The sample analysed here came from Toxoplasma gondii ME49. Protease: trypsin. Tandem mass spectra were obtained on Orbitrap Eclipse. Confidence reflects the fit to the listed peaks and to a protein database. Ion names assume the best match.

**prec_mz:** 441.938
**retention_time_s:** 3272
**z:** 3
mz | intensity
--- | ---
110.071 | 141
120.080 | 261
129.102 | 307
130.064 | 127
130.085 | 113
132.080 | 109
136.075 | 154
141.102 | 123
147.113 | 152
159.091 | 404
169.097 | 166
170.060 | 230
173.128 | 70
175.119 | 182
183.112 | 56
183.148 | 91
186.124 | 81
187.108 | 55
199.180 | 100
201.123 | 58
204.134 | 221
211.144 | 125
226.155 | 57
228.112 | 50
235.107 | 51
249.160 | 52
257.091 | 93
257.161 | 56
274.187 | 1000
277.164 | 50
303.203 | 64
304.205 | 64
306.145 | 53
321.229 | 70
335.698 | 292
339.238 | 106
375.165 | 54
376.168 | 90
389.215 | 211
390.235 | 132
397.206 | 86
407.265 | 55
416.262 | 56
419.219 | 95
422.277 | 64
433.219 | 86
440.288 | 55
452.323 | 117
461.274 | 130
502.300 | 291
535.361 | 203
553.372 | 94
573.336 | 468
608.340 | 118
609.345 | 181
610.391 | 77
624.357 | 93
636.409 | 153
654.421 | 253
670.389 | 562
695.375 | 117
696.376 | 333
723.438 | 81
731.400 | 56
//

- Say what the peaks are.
  * 274.187 = y2
* 670.389 = y6
* 573.336 = y5
* 335.698 = y6^2+
* 502.300 = y4
* 654.421 = b6
* 389.215 = y3
* 535.361 = b5-H2O
* 175.119 = y1
* 169.097 = int(PA)
* 636.409 = b6-H2O
* 211.144 = int(PI)
* 141.102 = int(PA-CO)
* 452.323 = b4
* 339.238 = b3
* 553.372 = b5
* 183.148 = int(PI-CO)
* 397.206 = int(PAID)
* 321.229 = b3-H2O
* 226.155 = b2
* 257.161 = y2-NH3

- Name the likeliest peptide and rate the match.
  KPILTTPAIDVR (confidence 99%)
Probably mixed in: WSFASVGK (2+, m/z 441.23): y1 147.113, y2 204.134, y3 303.203, y4 390.235, y5 461.274, y6 608.340, y7 695.375